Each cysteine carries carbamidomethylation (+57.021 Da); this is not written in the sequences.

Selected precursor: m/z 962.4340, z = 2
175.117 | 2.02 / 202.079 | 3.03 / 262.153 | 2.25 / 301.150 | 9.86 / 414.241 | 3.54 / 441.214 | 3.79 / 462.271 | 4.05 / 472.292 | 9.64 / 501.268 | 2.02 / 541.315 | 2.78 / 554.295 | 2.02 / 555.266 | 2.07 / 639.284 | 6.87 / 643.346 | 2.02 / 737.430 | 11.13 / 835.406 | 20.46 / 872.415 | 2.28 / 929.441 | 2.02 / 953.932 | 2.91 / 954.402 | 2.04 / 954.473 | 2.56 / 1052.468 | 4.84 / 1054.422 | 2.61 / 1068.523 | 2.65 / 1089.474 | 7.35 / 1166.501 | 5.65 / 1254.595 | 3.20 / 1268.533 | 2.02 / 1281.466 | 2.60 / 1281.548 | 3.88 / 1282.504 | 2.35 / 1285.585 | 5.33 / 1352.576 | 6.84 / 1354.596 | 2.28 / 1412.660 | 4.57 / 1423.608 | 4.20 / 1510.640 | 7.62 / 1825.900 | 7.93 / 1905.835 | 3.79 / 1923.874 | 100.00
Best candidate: SNVLSAADNGCPVS[Phospho]PLSR (99%)
Modified residues: phosphorylation on S14 | Molecular formula: C75H127N24O31PS | Calculated monoisotopic mass: 1922.8557 Da | Precursor error: -1.2 ppm | Matched intensity: 90% | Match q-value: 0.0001 | Observed mass: 1922.853 Da | Order taken from the database: S1-N2, P12-V13, P15-L16
Marked peaks:
175.117,y1
202.079,b2
262.153,y2
301.150,b3
414.241,b4
472.292,y4
501.268,b5
541.315,y5-H3PO4
554.295,b6-H2O
555.266,b6-NH3
639.284,y5
643.346,b7
737.430,y7-H3PO4
835.406,y7
872.415,b9
929.441,b10
953.932,parent-NH3++
954.473,y9-H3PO4
1052.468,y9
1068.523,y10-H3PO4
1089.474,b11
1166.501,y10
1254.595,y12-H3PO4
1268.533,b13-NH3
1281.548,y11
1285.585,b13
1352.576,y12
1354.596,b14-H3PO4
1412.660,y14-H3PO4
1423.608,y13
1510.640,y14
1923.874,parent

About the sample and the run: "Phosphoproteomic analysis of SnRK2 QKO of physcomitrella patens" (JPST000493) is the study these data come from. The study looks for phosphoproteins that act downstream of SnRK2 protein kinases in abscisic acid (ABA) signalling in the moss Physcomitrella patens. Phosphoproteomes of a SnRK2 quadruple knockout mutant were measured by label-free LC-MS/MS, presumably alongside wild type. Sample details: organism: Physcomitrella patens. The proteins had been digested by trypsin. Instrument for these spectra: TripleTOF 5600.